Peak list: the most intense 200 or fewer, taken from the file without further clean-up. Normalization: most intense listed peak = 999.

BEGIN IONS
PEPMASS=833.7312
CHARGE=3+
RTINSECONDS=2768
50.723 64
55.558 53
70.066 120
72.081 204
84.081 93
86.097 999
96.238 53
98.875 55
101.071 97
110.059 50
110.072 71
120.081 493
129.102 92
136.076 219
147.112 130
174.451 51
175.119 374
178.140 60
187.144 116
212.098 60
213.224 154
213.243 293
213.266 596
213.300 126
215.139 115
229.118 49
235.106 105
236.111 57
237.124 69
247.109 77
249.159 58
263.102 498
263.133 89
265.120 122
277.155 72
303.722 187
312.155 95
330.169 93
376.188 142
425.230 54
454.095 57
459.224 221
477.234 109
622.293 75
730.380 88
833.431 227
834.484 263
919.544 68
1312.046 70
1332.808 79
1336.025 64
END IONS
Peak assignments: y1 +R at 175.119, b2 +FD at 263.102, b3 +L at 376.188, b4 +T at 477.234, b4-H2O at 459.224, a2 at 235.106, internal LT-CO at 187.144, internal LT at 215.139, internal DL at 229.118, internal TY-CO at 237.124, internal TY-H2O at 247.109, internal TY at 265.120, imm(P) at 70.066, imm(V) at 72.081, imm(L/I) at 86.097, imm(Q) at 101.071, imm(H) at 110.072, imm(F) at 120.081, imm(Y) at 136.076
Peptide: FDLTYVGEDGQDNHRPVMLHR (prob. 0.90)
PTMs: none | Explained intensity: 54% | Backbone bonds with an ion: 4 of 20 | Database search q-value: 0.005 | Neutral mass: 2498.172 Da | Stretches of unproven order: F1-D2, Y5-H20

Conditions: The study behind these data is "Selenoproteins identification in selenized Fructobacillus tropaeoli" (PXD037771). Sample origin: Fructobacillus tropaeoli. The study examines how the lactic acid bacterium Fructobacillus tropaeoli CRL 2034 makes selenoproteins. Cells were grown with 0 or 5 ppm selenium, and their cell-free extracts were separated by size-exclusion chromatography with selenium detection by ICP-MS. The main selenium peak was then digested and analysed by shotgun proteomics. Conditions of this sample: strain: CRL 2034; material: cell-free extract; medium: MRSf; time: 24 h growth; extract: size-exclusion chromatography selenium peak fraction, trypsin digest. Digestion protease: trypsin. Mass spectrometer: Q Exactive HF. Fragmentation method: HCD.